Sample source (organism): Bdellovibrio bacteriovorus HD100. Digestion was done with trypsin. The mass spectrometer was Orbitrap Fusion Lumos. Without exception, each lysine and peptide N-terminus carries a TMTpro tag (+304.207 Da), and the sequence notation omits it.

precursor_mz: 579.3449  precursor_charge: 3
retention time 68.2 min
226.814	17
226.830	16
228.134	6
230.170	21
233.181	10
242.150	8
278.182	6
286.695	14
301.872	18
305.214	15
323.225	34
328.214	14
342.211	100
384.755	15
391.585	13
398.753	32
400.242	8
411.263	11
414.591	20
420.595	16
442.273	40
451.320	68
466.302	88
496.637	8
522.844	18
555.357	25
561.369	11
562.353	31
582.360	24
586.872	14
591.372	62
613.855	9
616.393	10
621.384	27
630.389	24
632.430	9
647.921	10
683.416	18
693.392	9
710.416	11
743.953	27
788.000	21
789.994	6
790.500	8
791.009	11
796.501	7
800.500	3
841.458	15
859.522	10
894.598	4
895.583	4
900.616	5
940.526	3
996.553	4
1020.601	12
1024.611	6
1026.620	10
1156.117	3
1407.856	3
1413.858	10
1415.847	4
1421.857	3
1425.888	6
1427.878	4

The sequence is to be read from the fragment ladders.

The uncharged mass of the precursor at m/z 579.3449 (3+) is 1735.013 Da.

Beginning at water plus a proton (19.018), read the y ions from the C-terminus:
y1 451.320: +432.302 = K(+304.21)
y2 582.360: +131.040 = M
y3 710.416: +128.056 = Q
y4 841.458: +131.042 = M
y5 940.526: +99.068 = V
Mass difference, last y ion to MH+: 795.49 = a stretch that the mass alone does not identify

The b-ion series, read from the N-terminus, with a start of 1.007 (one proton):
b1 442.273: +441.266 = H with the terminal +304.21
b2 555.357: +113.084 = L/I
b3 683.416: +128.059 = Q
b4 796.501: +113.085 = L/I

The matched peptide reads HLQLVMQMK and has a calculated mass of 1735.013 Da. Caveat: nothing in these steps tells L from I.

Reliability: 99%
Fragment matches:
342.211 → b3(2+)
451.320 → y1
442.273 → b1
398.753 → b4(2+)
555.357 → b2
582.360 → y2
683.416 → b3
841.458 → y4
305.214 → cleaved tag
710.416 → y3
693.392 → y3-17
796.501 → b4
278.182 → b2(2+)
940.526 → y5